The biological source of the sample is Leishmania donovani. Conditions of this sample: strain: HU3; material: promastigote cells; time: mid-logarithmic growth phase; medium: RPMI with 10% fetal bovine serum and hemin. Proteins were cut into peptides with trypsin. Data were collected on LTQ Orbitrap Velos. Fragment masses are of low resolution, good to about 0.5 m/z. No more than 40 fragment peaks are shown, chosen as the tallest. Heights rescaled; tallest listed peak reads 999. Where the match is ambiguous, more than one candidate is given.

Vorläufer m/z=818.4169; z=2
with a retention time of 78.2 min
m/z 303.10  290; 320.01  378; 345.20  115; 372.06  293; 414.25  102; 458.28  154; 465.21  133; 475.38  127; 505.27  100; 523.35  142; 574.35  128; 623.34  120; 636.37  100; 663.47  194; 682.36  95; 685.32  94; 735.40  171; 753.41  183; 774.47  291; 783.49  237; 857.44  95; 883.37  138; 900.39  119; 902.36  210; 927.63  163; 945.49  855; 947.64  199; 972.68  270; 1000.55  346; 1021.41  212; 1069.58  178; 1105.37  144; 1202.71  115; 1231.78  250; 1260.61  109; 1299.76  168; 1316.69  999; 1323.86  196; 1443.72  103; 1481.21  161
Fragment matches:
303.10	b2-NH3
320.01	b2
458.28	y4-H2O
636.37	y5
735.40	y6
883.37	b7-H2O
945.49	y8
1000.55	b8
1105.37	y9
1316.69	y11
1443.72	b12-H2O
Leading candidate: YRPNC[Carbamidomethyl]PIVC[Carbamidomethyl]VTTR (confidence 90%)
PTMs: carbamidomethylation on C5 and carbamidomethylation on C9
Molecular formula: C69H114N22O20S2
Explained intensity: 43%
Backbone bonds with an ion: 5 of 12
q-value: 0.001
Order not fixed by the main ion series: Y1-R2, P3-N4, P6-I7, C9-R13